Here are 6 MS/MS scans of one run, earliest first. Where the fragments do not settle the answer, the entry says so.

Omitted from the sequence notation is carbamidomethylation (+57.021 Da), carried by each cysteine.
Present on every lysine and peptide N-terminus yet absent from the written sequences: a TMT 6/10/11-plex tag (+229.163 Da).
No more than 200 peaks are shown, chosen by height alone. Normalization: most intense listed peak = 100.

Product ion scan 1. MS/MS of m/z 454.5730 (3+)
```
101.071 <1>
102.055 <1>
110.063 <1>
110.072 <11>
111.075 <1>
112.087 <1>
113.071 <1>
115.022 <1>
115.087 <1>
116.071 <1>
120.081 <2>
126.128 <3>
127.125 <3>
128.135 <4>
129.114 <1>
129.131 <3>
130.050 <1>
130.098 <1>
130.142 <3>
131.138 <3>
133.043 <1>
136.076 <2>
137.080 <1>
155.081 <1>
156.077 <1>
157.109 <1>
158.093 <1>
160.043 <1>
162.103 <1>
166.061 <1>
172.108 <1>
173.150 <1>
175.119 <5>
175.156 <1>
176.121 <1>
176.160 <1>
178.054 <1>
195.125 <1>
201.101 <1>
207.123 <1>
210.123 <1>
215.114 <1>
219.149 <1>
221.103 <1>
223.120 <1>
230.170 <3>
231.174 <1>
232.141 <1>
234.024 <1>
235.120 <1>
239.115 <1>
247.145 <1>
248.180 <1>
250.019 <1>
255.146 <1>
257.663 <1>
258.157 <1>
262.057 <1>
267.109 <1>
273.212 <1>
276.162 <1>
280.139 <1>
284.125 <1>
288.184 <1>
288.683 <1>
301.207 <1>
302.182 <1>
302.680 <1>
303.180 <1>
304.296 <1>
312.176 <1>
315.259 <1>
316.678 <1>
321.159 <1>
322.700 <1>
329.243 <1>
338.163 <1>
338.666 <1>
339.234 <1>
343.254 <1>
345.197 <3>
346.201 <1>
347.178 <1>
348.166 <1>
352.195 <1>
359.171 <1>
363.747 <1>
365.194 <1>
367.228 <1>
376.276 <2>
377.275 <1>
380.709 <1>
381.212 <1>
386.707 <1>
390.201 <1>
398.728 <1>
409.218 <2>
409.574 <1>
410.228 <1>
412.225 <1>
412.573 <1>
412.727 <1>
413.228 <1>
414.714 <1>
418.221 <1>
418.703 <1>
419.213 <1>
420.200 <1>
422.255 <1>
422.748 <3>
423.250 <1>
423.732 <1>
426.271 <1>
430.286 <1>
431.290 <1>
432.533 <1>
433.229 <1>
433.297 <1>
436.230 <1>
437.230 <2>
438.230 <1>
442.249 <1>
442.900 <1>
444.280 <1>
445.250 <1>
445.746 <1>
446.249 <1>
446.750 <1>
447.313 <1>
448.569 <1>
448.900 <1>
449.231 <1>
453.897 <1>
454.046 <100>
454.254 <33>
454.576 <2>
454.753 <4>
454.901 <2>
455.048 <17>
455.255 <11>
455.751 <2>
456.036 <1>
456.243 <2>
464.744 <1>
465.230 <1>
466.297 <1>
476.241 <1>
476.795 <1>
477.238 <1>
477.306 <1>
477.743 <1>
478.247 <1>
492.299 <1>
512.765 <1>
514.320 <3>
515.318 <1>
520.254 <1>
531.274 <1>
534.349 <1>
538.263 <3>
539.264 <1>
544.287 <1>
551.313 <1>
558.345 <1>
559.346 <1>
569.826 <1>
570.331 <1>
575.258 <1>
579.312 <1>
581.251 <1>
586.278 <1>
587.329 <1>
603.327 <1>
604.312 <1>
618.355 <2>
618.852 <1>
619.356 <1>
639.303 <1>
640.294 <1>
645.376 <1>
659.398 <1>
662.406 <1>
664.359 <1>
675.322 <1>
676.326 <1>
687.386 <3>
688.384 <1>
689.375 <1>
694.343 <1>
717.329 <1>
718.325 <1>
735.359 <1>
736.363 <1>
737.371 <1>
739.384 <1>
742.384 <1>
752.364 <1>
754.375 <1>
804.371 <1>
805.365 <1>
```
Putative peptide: LSQEHQ[+0.9840]AYR
Est. probability: 99%
Could also be: n/a
Elemental formula: C56[13C]4H93N16[15N]O19; Share of listed intensity explained: 21%; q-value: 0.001; Observed mass: 1360.697 Da
Interpreted peaks:
* 101.071 = imm. Q
* 102.055 = imm. E
* 110.072 = imm. H
* 111.075 = imm. H isotope
* 112.087 = imm. R-NH3
* 126.128 = reporter
* 127.125 = reporter
* 128.135 = reporter
* 129.114 = imm. R
* 129.131 = reporter
* 130.142 = reporter
* 131.138 = reporter
* 136.076 = imm. Y
* 137.080 = imm. Y isotope
* 157.109 = y_1-H2O
* 158.093 = y_1-NH3
* 175.119 = y_1
* 176.121 = y_1 isotope
* 230.170 = cleaved tag
* 231.174 = cleaved tag isotope
* 315.259 = a_1
* 321.159 = y_2-NH3
* 338.163 = y_5 2+
* 338.666 = y_5 2+ isotope
* 343.254 = b_1
* 409.218 = y_3
* 412.727 = b_5 2+
* 413.228 = b_5 2+ isotope
* 430.286 = b_2
* 431.290 = b_2 isotope
* 448.569 = p-H2O 3+
* 448.900 = p-NH3 3+
* 449.231 = p-NH3 3+ isotope
* 512.765 = b_7 2+
* 520.254 = y_4-H2O
* 538.263 = y_4
* 539.264 = y_4 isotope
* 558.345 = b_3
* 559.346 = b_3 isotope
* 675.322 = y_5
* 676.326 = y_5 isotope
* 687.386 = b_4
* 688.384 = b_4 isotope
* 804.371 = y_6

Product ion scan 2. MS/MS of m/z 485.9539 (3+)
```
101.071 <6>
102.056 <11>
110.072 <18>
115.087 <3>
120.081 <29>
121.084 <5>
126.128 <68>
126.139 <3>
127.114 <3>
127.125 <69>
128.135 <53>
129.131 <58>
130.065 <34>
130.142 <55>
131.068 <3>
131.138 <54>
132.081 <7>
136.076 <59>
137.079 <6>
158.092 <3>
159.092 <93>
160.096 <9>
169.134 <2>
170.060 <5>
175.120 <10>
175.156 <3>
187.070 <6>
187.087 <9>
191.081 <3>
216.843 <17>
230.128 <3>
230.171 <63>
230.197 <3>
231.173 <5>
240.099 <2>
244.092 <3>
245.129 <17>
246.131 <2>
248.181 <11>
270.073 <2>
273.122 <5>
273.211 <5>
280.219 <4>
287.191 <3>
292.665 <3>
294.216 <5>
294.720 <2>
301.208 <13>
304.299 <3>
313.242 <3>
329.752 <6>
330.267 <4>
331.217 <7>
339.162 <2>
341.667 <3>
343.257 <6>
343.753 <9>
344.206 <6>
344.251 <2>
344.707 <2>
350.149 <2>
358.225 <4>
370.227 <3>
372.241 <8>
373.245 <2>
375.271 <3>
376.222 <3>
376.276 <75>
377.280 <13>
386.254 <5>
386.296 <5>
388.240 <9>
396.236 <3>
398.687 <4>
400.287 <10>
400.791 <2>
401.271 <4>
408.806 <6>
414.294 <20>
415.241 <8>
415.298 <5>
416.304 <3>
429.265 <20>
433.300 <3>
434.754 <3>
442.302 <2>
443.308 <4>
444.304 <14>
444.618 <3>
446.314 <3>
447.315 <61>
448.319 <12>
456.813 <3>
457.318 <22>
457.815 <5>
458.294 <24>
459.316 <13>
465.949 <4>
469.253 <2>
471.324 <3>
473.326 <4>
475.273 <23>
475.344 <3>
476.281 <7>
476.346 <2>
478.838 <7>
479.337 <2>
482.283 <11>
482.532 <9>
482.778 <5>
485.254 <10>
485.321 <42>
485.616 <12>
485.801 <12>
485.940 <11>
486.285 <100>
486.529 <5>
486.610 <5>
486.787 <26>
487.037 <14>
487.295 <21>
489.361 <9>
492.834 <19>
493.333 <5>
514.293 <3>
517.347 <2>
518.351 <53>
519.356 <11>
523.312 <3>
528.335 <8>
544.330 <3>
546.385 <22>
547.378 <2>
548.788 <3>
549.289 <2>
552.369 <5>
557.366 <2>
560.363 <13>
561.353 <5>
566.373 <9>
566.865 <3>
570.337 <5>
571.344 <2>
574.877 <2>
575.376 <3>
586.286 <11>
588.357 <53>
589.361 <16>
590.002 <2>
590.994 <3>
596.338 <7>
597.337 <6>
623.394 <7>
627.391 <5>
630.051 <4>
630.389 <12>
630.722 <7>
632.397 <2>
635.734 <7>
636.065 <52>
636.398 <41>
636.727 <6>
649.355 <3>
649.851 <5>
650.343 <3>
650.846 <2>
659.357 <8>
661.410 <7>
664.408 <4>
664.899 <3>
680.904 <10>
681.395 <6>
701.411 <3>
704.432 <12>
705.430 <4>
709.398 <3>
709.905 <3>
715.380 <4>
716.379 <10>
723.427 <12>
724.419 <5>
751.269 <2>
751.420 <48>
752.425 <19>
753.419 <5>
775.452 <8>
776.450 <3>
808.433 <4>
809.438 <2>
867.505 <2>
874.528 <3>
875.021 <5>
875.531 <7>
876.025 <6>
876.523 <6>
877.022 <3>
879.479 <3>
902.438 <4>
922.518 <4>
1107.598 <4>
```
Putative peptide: TGSIYWAAK picked at isotope +1
Est. probability: 99%
Could also be: n/a
Elemental formula: C63[13C]8H109N13[15N]2O17; Share of listed intensity explained: 46%; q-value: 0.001; Observed mass: 1454.840 Da (M+1 peak)
Interpreted peaks:
* 126.128 = reporter
* 127.125 = reporter
* 128.135 = reporter
* 129.131 = reporter
* 130.142 = reporter
* 131.138 = reporter
* 136.076 = imm. Y
* 137.079 = imm. Y isotope
* 159.092 = imm. W
* 160.096 = imm. W isotope
* 230.171 = cleaved tag
* 231.173 = cleaved tag isotope
* 331.217 = b_1
* 344.206 = y_4-NH3 2+
* 344.707 = y_4-NH3 2+ isotope
* 370.227 = b_2-H2O
* 376.276 = y_1
* 377.280 = y_1 isotope
* 388.240 = b_2
* 447.315 = y_2
* 448.319 = y_2 isotope
* 475.273 = b_3
* 476.281 = b_3 isotope
* 482.283 = y_6-NH3 2+
* 485.616 = p 3+
* 518.351 = y_3
* 519.356 = y_3 isotope
* 560.363 = a_4
* 588.357 = b_4
* 589.361 = b_4 isotope
* 704.432 = y_4
* 705.430 = y_4 isotope
* 723.427 = a_5
* 751.420 = b_5
* 752.425 = b_5 isotope
* 1107.598 = y_8-NH3

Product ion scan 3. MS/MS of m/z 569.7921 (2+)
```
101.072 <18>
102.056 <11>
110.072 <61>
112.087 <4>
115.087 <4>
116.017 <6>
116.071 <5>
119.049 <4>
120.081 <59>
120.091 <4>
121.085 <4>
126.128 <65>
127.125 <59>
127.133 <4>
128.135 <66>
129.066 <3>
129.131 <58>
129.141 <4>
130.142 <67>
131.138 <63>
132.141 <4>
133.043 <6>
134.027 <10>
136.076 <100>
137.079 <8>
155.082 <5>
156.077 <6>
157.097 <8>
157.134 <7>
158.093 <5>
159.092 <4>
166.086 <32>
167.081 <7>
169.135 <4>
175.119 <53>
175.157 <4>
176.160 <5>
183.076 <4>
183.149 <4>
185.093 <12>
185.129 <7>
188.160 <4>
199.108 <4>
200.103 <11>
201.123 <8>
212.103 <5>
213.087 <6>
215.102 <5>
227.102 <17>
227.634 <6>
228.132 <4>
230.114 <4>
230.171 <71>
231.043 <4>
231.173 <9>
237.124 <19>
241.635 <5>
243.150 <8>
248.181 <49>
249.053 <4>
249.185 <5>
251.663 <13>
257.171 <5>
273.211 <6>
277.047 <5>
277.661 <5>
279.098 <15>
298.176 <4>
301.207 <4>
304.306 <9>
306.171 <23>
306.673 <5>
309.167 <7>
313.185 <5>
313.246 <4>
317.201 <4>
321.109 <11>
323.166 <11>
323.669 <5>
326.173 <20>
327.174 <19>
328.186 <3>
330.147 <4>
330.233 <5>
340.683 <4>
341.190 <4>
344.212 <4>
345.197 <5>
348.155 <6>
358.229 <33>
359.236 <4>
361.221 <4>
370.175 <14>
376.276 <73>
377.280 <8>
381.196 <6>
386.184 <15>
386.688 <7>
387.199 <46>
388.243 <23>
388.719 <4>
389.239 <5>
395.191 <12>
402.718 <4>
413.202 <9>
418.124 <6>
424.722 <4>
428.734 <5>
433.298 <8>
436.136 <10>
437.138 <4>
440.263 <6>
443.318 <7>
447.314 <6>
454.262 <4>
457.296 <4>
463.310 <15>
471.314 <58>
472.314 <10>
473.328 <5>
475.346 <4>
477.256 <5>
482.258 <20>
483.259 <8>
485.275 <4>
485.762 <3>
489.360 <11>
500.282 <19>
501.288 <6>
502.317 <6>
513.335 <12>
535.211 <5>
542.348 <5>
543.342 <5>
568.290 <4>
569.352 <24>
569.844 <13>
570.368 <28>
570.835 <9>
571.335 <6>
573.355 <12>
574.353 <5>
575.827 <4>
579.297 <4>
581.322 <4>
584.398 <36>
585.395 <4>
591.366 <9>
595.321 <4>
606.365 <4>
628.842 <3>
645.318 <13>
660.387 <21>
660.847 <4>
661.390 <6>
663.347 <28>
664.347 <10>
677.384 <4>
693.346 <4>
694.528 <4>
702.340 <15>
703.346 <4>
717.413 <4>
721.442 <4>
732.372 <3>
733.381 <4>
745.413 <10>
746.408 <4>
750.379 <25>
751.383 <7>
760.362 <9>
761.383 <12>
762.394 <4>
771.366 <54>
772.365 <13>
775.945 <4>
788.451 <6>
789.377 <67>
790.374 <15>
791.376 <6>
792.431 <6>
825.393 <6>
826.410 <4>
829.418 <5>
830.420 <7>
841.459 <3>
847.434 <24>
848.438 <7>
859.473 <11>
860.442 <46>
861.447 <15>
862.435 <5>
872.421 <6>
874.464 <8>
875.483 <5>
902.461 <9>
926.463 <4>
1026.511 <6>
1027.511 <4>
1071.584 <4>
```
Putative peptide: SAPCGSLAF
Est. probability: 99%
Could also be: n/a
Elemental formula: C47[13C]4H80N11[15N]O15S; Share of listed intensity explained: 32%; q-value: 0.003; Observed mass: 1137.570 Da
Interpreted peaks:
* 120.081 = imm. F
* 121.085 = imm. F isotope
* 126.128 = reporter
* 127.125 = reporter
* 127.133 = reporter
* 128.135 = reporter
* 129.131 = reporter
* 129.141 = reporter
* 130.142 = reporter
* 131.138 = reporter
* 132.141 = reporter isotope
* 133.043 = imm. C(cam)
* 166.086 = y_1
* 230.171 = cleaved tag
* 231.173 = cleaved tag isotope
* 237.124 = y_2
* 317.201 = b_1
* 388.243 = b_2
* 457.296 = a_3
* 645.318 = b_4
* 702.340 = b_5
* 703.346 = b_5 isotope
* 761.383 = a_6
* 771.366 = b_6-H2O
* 772.365 = b_6-H2O isotope
* 789.377 = b_6
* 790.374 = b_6 isotope
* 791.376 = b_6 2nd isotope
* 874.464 = a_7
* 902.461 = b_7

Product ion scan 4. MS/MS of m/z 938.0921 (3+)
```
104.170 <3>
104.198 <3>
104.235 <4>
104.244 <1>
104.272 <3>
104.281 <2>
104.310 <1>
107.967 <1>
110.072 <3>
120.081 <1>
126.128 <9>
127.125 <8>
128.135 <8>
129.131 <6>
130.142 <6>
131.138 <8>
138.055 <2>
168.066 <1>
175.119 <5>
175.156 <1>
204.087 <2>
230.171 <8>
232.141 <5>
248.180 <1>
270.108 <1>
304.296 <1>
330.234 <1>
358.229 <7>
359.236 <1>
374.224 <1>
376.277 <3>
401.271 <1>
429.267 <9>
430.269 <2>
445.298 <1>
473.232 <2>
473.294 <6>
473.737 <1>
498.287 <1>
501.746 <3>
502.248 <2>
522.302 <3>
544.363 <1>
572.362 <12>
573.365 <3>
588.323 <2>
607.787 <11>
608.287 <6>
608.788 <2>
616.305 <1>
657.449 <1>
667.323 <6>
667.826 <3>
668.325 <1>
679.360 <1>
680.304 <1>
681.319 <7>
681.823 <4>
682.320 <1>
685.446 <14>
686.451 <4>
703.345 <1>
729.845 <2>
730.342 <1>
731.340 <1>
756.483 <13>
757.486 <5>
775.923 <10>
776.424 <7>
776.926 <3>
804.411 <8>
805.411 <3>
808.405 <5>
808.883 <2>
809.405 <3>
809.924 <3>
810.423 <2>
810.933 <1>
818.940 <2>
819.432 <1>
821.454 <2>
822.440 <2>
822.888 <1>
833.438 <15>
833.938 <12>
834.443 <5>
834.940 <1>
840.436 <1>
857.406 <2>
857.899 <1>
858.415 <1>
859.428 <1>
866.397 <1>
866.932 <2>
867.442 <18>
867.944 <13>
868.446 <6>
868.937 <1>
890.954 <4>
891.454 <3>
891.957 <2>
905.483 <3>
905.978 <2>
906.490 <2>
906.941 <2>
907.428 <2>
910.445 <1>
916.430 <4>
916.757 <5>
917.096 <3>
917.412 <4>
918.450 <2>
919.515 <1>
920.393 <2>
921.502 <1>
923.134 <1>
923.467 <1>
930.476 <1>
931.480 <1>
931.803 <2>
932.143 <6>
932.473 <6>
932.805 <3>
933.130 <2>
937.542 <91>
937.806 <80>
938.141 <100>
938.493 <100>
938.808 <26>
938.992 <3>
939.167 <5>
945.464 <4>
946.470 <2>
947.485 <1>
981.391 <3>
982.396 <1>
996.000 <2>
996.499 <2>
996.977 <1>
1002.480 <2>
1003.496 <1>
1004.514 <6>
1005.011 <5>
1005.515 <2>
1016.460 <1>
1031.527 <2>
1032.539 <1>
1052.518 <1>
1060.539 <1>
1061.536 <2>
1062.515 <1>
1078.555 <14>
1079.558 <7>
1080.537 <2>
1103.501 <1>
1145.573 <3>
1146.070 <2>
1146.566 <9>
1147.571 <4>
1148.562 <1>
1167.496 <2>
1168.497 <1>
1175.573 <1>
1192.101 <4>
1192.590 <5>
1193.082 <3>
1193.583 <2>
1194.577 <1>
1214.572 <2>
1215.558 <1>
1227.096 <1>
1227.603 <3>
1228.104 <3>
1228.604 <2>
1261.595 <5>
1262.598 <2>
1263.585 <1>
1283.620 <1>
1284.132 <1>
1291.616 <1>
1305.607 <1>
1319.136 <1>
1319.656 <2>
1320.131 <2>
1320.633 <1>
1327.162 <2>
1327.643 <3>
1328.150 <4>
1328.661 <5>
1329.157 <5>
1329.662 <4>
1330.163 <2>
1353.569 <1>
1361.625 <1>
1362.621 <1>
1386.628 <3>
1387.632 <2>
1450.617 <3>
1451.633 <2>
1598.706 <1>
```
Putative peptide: SYQAEHGPDFPWSVGEDM[+15.9949]SVDGR picked at isotope +1
Est. probability: 99%
Could also be: n/a
Elemental formula: C119[13C]4H176N31[15N]O42S; Share of listed intensity explained: 16%; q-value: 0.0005; Observed mass: 2811.254 Da (M+1 peak)
Interpreted peaks:
* 110.072 = imm. H
* 120.081 = imm. F
* 126.128 = reporter
* 127.125 = reporter
* 128.135 = reporter
* 129.131 = reporter
* 130.142 = reporter
* 131.138 = reporter
* 175.119 = y_1
* 230.171 = cleaved tag
* 232.141 = y_2
* 473.232 = b_6 2+
* 473.737 = b_6 2+ isotope
* 501.746 = b_7 2+
* 502.248 = b_7 2+ isotope
* 607.787 = b_9 2+
* 608.287 = b_9 2+ isotope
* 608.788 = b_9 2+ 2nd isotope
* 616.305 = y_6-CH4SO
* 679.360 = b_4
* 680.304 = y_6
* 681.319 = b_10 2+
* 681.823 = b_10 2+ isotope
* 682.320 = b_10 2+ 2nd isotope
* 729.845 = b_11 2+
* 730.342 = b_11 2+ isotope
* 808.405 = b_5
* 809.405 = b_5 isotope
* 822.888 = b_12 2+
* 857.406 = b_13-H2O 2+
* 866.397 = b_13 2+
* 907.428 = b_14-NH3 2+
* 945.464 = b_6
* 946.470 = b_6 isotope
* 981.391 = y_9
* 982.396 = y_9 isotope
* 1002.480 = b_7
* 1016.460 = y_10-CH4SO
* 1103.501 = y_11-CH4SO
* 1167.496 = y_11
* 1168.497 = y_11 isotope
* 1214.572 = b_9
* 1353.569 = y_12
* 1361.625 = b_10
* 1362.621 = b_10 isotope
* 1386.628 = y_13-CH4SO
* 1387.632 = y_13-CH4SO isotope
* 1450.617 = y_13

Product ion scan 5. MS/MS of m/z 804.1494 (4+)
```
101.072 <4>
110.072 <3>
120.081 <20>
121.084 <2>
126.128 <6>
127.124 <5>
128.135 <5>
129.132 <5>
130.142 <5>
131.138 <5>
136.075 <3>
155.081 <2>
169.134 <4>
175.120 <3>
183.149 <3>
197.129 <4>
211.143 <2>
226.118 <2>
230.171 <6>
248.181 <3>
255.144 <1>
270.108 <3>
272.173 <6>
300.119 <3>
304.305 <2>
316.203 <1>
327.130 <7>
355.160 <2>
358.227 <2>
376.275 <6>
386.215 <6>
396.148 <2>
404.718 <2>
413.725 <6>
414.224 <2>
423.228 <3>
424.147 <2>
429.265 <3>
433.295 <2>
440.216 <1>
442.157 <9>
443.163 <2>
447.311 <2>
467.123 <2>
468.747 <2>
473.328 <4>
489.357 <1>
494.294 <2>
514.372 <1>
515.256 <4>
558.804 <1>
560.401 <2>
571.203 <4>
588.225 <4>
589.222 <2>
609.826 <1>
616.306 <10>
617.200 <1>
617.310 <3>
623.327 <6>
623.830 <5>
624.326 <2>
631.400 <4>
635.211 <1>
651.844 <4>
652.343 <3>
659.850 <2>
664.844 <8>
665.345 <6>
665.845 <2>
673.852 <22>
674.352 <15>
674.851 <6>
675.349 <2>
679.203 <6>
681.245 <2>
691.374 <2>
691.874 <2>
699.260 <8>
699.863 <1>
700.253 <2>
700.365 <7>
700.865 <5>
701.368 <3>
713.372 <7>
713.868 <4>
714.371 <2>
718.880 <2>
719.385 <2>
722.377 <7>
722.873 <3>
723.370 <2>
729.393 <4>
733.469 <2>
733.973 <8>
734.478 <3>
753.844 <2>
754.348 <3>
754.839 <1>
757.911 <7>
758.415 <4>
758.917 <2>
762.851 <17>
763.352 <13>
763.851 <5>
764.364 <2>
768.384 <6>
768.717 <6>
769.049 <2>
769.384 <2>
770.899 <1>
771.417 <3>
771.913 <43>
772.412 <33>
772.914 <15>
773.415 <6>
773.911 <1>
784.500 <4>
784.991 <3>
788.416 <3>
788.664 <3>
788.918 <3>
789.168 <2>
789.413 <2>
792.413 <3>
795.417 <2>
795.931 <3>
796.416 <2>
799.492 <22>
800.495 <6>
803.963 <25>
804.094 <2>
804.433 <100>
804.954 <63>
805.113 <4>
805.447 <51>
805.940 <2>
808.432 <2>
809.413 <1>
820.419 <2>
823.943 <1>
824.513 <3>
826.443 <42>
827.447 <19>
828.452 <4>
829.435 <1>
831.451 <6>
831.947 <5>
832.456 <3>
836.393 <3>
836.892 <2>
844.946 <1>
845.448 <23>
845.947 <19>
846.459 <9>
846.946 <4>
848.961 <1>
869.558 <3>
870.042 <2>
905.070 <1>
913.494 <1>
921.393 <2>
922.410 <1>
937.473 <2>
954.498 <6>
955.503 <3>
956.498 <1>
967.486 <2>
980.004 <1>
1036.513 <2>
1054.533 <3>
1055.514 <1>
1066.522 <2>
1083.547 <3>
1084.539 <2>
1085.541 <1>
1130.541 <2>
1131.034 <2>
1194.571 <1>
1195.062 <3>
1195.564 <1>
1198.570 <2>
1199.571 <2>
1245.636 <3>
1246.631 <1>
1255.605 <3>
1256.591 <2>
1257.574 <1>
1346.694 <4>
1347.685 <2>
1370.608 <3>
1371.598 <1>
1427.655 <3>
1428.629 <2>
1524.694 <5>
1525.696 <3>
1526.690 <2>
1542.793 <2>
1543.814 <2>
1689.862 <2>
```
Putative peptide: ACRLDLSAETPVFPGN[+0.9840]GDEQPLTENPR
Est. probability: 90%
Could also be: n/a
Elemental formula: C134[13C]4H218N37[15N]O48S; Share of listed intensity explained: 50%; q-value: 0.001; Observed mass: 3212.568 Da
Interpreted peaks:
* 101.072 = imm. Q
* 120.081 = imm. F
* 121.084 = imm. F isotope
* 126.128 = reporter
* 127.124 = reporter
* 128.135 = reporter
* 129.132 = reporter
* 130.142 = reporter
* 131.138 = reporter
* 155.081 = internal PG
* 169.134 = internal PV-CO
* 175.120 = y_1
* 183.149 = internal PL-CO
* 197.129 = internal PV
* 211.143 = internal PL
* 226.118 = internal QP
* 230.171 = cleaved tag
* 255.144 = y_2-NH3
* 270.108 = internal PGN[+0.9840]
* 272.173 = y_2
* 327.130 = internal PGN[+0.9840]G
* 355.160 = internal EQP
* 386.215 = y_3
* 404.718 = y_7-H2O 2+
* 413.725 = y_7 2+
* 414.224 = y_7 2+ isotope
* 423.228 = b_5 2+
* 442.157 = internal PGN[+0.9840]GD
* 443.163 = internal PGN[+0.9840]GD isotope
* 468.747 = y_8-H2O 2+
* 515.256 = y_4
* 558.804 = b_8 2+
* 571.203 = internal PGN[+0.9840]GDE
* 616.306 = y_5
* 617.310 = y_5 isotope
* 623.327 = b_9 2+
* 623.830 = b_9 2+ isotope
* 624.326 = b_9 2+ 2nd isotope
* 664.844 = b_10-H2O 2+
* 665.345 = b_10-H2O 2+ isotope
* 665.845 = b_10-H2O 2+ 2nd isotope
* 673.852 = b_10 2+
* 674.352 = b_10 2+ isotope
* 674.851 = b_10 2+ 2nd isotope
* 675.349 = b_10 2+ 3rd isotope
* 713.372 = b_11-H2O 2+
* 713.868 = b_11-H2O 2+ isotope
* 714.371 = b_11-H2O 2+ 2nd isotope
* 722.377 = b_11 2+
* 722.873 = b_11 2+ isotope
* 723.370 = b_11 2+ 2nd isotope
* 729.393 = y_6
* 753.844 = y_14-H2O 2+
* 754.348 = y_14-NH3 2+
* 762.851 = y_14 2+
* 763.352 = y_14 2+ isotope
* 763.851 = y_14 2+ 2nd isotope
* 771.913 = b_12 2+
* 772.412 = b_12 2+ isotope
* 772.914 = b_12 2+ 2nd isotope
* 773.415 = b_12 2+ 3rd isotope
* 808.432 = y_7-H2O
* 809.413 = y_7-NH3
* 826.443 = y_7
* 827.447 = y_7 isotope
* 828.452 = y_7 2nd isotope
* 836.393 = y_15 2+
* 836.892 = y_15 2+ isotope
* 845.448 = b_5
* 913.494 = b_15-H2O 2+
* 937.473 = y_8-NH3
* 954.498 = y_8
* 955.503 = y_8 isotope
* 956.498 = y_8 2nd isotope
* 980.004 = b_16 2+
* 1066.522 = y_9-NH3
* 1083.547 = y_9
* 1130.541 = b_19 2+
* 1131.034 = b_19 2+ isotope
* 1194.571 = b_20 2+
* 1195.062 = b_20 2+ isotope
* 1195.564 = b_20 2+ 2nd isotope
* 1198.570 = y_10
* 1199.571 = y_10 isotope
* 1245.636 = b_9
* 1246.631 = b_9 isotope
* 1255.605 = y_11
* 1346.694 = b_10
* 1370.608 = y_12
* 1427.655 = y_13
* 1524.694 = y_14
* 1525.696 = y_14 isotope
* 1526.690 = y_14 2nd isotope
* 1542.793 = b_12
* 1689.862 = b_13

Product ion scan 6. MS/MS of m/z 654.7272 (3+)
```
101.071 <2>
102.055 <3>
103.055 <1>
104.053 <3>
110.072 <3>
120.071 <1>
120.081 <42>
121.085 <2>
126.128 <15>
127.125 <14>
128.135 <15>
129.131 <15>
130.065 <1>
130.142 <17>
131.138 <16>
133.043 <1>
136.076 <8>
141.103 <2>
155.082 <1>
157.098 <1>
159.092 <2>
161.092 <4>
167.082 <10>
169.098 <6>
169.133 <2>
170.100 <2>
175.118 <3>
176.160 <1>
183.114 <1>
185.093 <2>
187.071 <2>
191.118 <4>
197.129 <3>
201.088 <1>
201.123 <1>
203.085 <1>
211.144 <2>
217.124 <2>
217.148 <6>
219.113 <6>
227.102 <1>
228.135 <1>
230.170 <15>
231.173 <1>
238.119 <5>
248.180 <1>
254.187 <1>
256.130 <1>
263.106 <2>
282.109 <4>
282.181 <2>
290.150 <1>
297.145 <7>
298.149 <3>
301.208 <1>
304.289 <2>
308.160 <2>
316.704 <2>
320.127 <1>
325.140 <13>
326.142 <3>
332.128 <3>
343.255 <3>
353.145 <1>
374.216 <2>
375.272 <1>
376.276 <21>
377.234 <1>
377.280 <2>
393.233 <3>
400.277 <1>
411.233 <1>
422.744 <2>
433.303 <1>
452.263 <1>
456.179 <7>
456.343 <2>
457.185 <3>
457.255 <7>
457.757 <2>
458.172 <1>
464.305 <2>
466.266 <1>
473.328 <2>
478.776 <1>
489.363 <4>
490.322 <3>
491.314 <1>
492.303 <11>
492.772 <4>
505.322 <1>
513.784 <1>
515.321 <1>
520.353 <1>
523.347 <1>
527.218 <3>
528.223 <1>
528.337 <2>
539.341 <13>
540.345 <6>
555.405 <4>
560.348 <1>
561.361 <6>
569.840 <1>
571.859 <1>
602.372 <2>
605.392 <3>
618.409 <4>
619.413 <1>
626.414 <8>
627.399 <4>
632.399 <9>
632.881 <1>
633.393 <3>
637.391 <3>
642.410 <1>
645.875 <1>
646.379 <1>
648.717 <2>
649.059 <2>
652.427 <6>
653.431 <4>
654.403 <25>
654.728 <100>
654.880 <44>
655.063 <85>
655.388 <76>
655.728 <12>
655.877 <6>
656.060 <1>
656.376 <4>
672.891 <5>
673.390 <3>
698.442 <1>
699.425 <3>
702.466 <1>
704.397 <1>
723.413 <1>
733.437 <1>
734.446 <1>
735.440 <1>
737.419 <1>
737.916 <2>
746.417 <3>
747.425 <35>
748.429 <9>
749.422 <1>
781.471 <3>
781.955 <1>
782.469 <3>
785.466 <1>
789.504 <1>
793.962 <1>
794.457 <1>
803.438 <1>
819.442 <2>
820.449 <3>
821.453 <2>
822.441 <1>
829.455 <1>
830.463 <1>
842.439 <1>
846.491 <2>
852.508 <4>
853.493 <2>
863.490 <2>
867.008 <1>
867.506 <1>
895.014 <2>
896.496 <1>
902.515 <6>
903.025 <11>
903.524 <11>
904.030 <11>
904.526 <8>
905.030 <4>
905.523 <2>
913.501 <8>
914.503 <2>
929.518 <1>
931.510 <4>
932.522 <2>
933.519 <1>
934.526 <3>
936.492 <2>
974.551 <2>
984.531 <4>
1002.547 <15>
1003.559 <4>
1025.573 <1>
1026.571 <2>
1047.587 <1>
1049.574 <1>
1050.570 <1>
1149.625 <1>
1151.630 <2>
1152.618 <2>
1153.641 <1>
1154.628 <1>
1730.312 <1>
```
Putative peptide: unidentified
Observed mass: 1961.160 Da

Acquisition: The specimen is from Rattus norvegicus. Digestion: trypsin. The instrument in this experiment was Q Exactive HF; ions were fragmented by HCD.